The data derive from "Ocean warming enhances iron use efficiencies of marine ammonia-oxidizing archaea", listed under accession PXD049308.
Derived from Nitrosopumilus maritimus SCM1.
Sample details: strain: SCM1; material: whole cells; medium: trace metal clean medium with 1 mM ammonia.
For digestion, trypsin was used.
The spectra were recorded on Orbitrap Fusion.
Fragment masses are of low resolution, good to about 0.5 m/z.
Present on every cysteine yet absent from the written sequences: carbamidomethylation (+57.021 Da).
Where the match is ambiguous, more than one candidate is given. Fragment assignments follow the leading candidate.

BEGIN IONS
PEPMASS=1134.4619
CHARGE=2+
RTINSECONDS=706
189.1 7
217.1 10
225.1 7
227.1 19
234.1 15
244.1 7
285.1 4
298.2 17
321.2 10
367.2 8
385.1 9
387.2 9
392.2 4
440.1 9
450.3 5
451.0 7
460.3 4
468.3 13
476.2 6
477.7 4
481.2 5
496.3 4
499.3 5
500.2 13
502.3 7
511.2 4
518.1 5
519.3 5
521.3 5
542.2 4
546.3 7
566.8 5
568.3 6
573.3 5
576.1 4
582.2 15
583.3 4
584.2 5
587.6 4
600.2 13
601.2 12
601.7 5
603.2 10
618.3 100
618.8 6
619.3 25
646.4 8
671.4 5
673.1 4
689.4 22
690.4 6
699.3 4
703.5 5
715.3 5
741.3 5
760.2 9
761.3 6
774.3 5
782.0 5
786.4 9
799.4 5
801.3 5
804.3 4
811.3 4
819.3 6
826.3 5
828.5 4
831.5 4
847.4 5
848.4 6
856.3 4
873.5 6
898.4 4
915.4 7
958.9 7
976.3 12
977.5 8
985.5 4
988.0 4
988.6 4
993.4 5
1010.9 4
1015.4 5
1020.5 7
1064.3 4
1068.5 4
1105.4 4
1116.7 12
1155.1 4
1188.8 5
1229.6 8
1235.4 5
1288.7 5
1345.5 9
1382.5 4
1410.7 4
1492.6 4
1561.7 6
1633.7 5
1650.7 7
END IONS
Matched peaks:
234.1: y2
321.2: y3
392.2: y4
521.3: y5
618.3: y6
689.4: y7
1235.4: y12
500.2: b4
760.2: b6
847.4: b7
976.3: b8
1492.6: b13
1650.7: b15
217.1: y2-NH3
600.2: y6-H2O
225.1: b2-NH3
1015.4: b9-H2O
1345.5: b12-H2O
1633.7: b15-NH3
603.2: a5
819.3: a7
690.4: y7+i
Suggested sequence: LQEEMESEGSNEESAPEASTN, 99%
Calculated mass: 2266.9019 Da
Bond coverage: 12 of 20
Precursor neutral mass: 2266.909 Da
Order not shown by the fragments: L1-E4, M5-E6, S10-E13, T20-N21